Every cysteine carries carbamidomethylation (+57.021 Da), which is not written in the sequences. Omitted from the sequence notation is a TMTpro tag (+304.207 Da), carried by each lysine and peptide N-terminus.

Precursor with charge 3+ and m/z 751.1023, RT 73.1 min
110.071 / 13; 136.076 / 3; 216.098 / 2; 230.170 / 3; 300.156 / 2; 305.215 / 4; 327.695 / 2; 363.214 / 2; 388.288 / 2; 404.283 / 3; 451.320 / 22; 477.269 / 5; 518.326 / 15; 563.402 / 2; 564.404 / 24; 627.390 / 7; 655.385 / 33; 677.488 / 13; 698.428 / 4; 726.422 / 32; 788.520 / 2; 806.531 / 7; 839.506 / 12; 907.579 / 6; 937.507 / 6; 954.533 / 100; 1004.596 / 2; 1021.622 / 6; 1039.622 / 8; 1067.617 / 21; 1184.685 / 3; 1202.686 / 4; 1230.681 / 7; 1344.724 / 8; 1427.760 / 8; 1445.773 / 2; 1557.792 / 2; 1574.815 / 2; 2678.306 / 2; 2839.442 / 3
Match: VNHALDLYNTEILK - 99%
PTMs: only the fixed ones; Chemical formula: C90[13C]14H169N21[15N]4O29; Calculated monoisotopic mass: 2250.2869 Da; Bond coverage: 13 of 13; Source protein: BMP/retinoic acid-inducible neural-specific protein 1 (Brinp1, Q925T8); Protein positions: 737-750; Organism: Rattus norvegicus; Observed mass: 2250.285 Da; Residues the ladder does not order: none
Peak annotations:
110.071 / 13 immonium H; 136.076 / 3 immonium Y; 216.098 / 2 internal-NT; 230.170 / 3 unassigned; 300.156 / 2 internal-ALD; 305.215 / 4 cleaved tag; 327.695 / 2 unassigned; 363.214 / 2 unassigned; 388.288 / 2 unassigned; 404.283 / 3 b1; 451.320 / 22 y1; 477.269 / 5 unassigned; 518.326 / 15 b2; 563.402 / 2 unassigned; 564.404 / 24 y2; 627.390 / 7 a3; 655.385 / 33 b3; 677.488 / 13 y3; 698.428 / 4 a4; 726.422 / 32 b4; 788.520 / 2 y4-H2O; 806.531 / 7 y4; 839.506 / 12 b5; 907.579 / 6 y5; 937.507 / 6 b6-NH3; 954.533 / 100 b6; 1004.596 / 2 y6-NH3; 1021.622 / 6 y6; 1039.622 / 8 a7; 1067.617 / 21 b7; 1184.685 / 3 y7; 1202.686 / 4 a8; 1230.681 / 7 b8; 1344.724 / 8 b9; 1427.760 / 8 b10-H2O; 1445.773 / 2 b10; 1557.792 / 2 b11-NH3; 1574.815 / 2 b11; 2678.306 / 2 unassigned; 2839.442 / 3 unassigned

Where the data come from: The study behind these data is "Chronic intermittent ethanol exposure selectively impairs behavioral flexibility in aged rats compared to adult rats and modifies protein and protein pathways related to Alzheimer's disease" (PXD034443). The sample under study is from Rattus norvegicus. Sample conditions: material: hippocampus; time: aged (70 weeks old at start); tmt mix: ethanol gavage and water gavage rats; fraction: 6. The peptides result from digestion with trypsin. Data were collected on Q Exactive HF.